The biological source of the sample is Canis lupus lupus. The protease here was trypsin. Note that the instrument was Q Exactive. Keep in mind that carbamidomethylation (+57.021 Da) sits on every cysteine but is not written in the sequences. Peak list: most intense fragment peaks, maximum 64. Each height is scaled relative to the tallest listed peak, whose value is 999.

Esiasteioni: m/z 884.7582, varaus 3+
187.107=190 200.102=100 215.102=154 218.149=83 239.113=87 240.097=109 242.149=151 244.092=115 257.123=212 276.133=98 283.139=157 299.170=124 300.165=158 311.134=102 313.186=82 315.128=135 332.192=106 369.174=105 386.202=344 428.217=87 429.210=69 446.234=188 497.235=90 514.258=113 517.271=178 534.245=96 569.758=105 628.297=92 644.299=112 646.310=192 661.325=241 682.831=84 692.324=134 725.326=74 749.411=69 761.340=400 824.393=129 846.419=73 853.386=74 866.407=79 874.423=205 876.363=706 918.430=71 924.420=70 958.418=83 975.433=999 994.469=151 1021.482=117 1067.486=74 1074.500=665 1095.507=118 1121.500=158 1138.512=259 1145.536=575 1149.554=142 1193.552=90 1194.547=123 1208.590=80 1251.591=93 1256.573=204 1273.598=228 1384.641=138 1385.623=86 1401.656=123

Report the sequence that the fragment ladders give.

The precursor at m/z 884.7582 with charge 3+ has a neutral mass of 2651.253 Da.

The y ions, taken from the C-terminus, build up from water plus a proton (19.018):
y2 218.149: +199.131 = a gap consistent with A + K
y3 332.192: +114.043 = N
y4 446.234: +114.042 = N
y5 517.271: +71.037 = A
y6 646.310: +129.039 = E
y7 761.340: +115.030 = D
y8 876.363: +115.023 = D
y9 975.433: +99.070 = V
y10 1074.500: +99.067 = V
y11 1145.536: +71.036 = A
y12 1273.598: +128.062 = Q
y13 1401.656: +128.058 = Q
Intact peptide (MH+) less the final y ion: 1250.60 = residues not identified by this step

b series (read from the N-terminus; start 1.007, a proton):
b2 215.102: +214.095 = a gap consistent with D + V
b3 386.202: +171.100 = K(+43.01)
b4 514.258: +128.056 = Q
b5 661.325: +147.067 = F
b6 824.393: +163.068 = Y
b8 1067.486: +243.093 = a gap consistent with D + Q, or E + N, or G + W
b9 1138.512: +71.026 = A
b10 1251.591: +113.079 = L/I

Together the steps give [gap 214.095]K[+43.0058]QFY[gap 243.093]ALQQAVVDDEANN[gap 199.131], with each open stretch written as its mass. Leu and Ile weigh the same, so both are written L.

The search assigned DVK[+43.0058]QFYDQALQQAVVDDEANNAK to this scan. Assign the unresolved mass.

DV weighs 214.095, for the gap of 214.095.
DQ weighs 243.086, for the gap of 243.093.
AK weighs 199.132, for the gap of 199.131.
The whole peptide comes to 2651.246 Da, against 2651.253 measured.

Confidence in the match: fairly high
Peak labels: 187.107 -> a2; 200.102 -> int. QA; 215.102 -> b2; 218.149 -> y2; 242.149 -> int. LQ; 244.092 -> int. DQ; 257.123 -> int. QQ; 276.133 -> int. QF; 299.170 -> int. QAV; 300.165 -> int. K[+43.0058]Q; 313.186 -> int. QAL; 315.128 -> int. DQA; 332.192 -> y3; 369.174 -> b3-17; 386.202 -> b3; 429.210 -> y4-17; 446.234 -> y4; 497.235 -> b4-17; 514.258 -> b4; 517.271 -> y5; 534.245 -> b8^2; 569.758 -> b9^2; 628.297 -> y6-18; 644.299 -> b5-17; 646.310 -> y6; 661.325 -> b5; 692.324 -> y13-18^2; 761.340 -> y7; 824.393 -> b6; 876.363 -> y8; 958.418 -> y9-17; 975.433 -> y9; 1067.486 -> b8; 1074.500 -> y10; 1095.507 -> b19-17^2; 1138.512 -> b9; 1145.536 -> y11; 1251.591 -> b10; 1256.573 -> y12-17; 1273.598 -> y12; 1384.641 -> y13-17; 1401.656 -> y13